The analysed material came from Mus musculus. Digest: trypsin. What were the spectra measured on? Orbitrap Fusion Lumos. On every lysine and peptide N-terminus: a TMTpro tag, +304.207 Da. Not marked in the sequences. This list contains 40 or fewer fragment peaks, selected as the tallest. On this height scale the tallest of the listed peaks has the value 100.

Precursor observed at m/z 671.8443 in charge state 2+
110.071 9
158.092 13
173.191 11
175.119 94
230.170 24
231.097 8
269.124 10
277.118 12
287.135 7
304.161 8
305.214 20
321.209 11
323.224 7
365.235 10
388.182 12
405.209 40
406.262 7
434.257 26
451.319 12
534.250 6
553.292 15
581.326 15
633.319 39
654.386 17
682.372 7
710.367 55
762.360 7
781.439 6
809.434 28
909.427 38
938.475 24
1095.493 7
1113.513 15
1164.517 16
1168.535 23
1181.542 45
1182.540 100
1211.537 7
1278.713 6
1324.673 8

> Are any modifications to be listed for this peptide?
Negative.

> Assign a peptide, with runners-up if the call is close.
EFEVETER (confidence 99%)

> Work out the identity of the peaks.
175.119 is y1, 710.367 is b3, 405.209 is y3, 633.319 is y5, 909.427 is y7, 809.434 is b4, 434.257 is b1, 938.475 is b5, 305.214 is tag ion, 581.326 is b2, 158.092 is y1-NH3, 388.182 is y3-NH3, 277.118 is int FE, 231.097 is int ET, 304.161 is y2, 682.372 is a3, 287.135 is y2-NH3, 406.262 is a1, 762.360 is y6, 534.250 is y4, 781.439 is a4